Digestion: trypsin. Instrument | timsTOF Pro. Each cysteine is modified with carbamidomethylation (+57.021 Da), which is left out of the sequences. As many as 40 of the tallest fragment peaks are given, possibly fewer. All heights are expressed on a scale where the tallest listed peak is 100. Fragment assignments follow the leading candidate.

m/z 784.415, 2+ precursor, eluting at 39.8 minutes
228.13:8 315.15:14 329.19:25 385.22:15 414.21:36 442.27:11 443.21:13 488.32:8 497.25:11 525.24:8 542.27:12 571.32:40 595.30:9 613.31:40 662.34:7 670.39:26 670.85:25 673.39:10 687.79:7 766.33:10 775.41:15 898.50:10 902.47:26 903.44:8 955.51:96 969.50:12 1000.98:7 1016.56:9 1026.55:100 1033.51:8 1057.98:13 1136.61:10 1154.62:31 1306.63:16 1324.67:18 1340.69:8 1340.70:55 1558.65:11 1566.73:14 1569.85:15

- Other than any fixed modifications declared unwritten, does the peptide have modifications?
  Nope.

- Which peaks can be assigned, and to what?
  329.19 (y3 +GPR), 442.27 (y4 +I), 571.32 (y5 +E), 670.39 (y6 +V), 898.50 (y8 +DI), 955.51 (y9 +G), 1026.55 (y10 +A), 1154.62 (y11 +Q), 1340.70 (y12 +W), 670.85 (y12++), 228.13 (b3 +GAV), 414.21 (b4 +W), 542.27 (b5 +Q), 613.31 (b6 +A), 1136.61 (y11-H2O), 662.34 (y12-NH3++), 525.24 (b5-NH3), 595.30 (b6-H2O), 775.41 (prec-H2O++), 315.15 (internal WQ)

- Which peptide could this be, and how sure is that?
  GAVWQAGDIVEIGPR
P(correct): 0.99

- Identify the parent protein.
  NADPH--hemoprotein reductase (CCNA_03159, A0A0H3CBK6), residues 238 to 252.

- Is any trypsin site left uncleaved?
  Zero missed sites.

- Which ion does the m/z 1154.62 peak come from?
  That's y11 at m/z 1154.62, in other words the last 11 residues (QAGDIVEIGPR), charge 1+.